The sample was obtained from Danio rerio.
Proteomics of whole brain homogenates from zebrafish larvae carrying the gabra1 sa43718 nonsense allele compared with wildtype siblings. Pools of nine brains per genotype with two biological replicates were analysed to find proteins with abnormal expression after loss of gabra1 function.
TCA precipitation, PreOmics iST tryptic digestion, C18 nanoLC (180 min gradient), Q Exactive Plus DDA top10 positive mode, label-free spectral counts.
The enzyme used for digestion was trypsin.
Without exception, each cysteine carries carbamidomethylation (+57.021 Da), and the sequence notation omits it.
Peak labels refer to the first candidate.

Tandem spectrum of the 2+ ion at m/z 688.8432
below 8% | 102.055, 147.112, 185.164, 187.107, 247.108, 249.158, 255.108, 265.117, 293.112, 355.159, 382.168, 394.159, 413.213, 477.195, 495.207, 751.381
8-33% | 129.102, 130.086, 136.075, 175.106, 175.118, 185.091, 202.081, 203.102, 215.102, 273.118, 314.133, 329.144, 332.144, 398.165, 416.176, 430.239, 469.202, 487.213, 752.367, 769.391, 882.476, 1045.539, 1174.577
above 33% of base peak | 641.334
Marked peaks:
m/z 175.118: y1 +R
m/z 430.239: y4 +PAS
m/z 641.334: y6 +PN
m/z 769.391: y7 +Q
m/z 882.476: y8 +L
m/z 1045.539: y9 +Y
m/z 1174.577: y10 +E
m/z 203.102: b2 +TT
m/z 332.144: b3 +E
m/z 495.207: b4 +Y
m/z 413.213: y4-NH3
m/z 751.381: y7-H2O
m/z 752.367: y7-NH3
m/z 185.091: b2-H2O
m/z 314.133: b3-H2O
m/z 477.195: b4-H2O
m/z 175.106: a2
m/z 265.117: int(EY-CO)
m/z 293.112: int(EY)
m/z 394.159: int(TEY)
m/z 102.055: immonium E
m/z 136.075: immonium Y
ID: TTEYLQPNPASR
Match confidence: 0.99
Mods: none
Monoisotopic mass: 1375.6732 Da
Precursor error: -1.0 ppm
Intensity explained: 67%
Bond coverage: 7 of 11
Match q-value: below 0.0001
Order not fixed by the main ion series: P7-N8, P9-S11